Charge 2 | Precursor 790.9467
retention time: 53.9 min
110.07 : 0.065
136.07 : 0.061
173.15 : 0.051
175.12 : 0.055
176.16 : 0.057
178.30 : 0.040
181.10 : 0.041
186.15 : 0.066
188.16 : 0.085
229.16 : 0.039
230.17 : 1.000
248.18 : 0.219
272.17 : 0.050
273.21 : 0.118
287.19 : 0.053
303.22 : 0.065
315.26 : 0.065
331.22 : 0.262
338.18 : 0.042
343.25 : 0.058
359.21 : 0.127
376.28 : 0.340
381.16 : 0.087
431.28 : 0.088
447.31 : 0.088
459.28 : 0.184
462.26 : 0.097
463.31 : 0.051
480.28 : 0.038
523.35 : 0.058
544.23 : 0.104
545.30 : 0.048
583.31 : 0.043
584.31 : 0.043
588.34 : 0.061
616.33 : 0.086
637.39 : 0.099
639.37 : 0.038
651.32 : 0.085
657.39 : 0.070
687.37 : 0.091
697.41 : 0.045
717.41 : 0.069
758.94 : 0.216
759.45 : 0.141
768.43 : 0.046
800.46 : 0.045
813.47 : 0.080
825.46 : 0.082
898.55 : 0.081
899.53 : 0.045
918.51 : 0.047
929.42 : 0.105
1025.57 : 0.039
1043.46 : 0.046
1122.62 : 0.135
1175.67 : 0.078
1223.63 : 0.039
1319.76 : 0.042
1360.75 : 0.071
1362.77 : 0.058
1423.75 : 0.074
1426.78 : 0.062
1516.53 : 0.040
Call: [TMT6plex]-TQPTVGMNFK[TMT6plex] 0.99
Elemental formula: C65[13C]8H119N15[15N]2O19S | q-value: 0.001 | Precursor neutral mass: 1579.879 Da | Specificity: one end was not made by the enzyme | Stretches of unproven order: T4-V5
Matched peaks:
intact tag	230.17
a1	303.22
b1	331.22
y1	376.28
a2	431.28
b2	459.28
y2	523.35
y3	637.39
b4-H2O	639.37
y4	768.43
b6	813.47
y5	825.46
y7	1025.57
y8	1122.62

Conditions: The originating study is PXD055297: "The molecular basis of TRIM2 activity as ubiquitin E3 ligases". Organisms in this study: Homo sapiens and Mus musculus. Proteolysis: trypsin. Peptides were fragmented with HCD.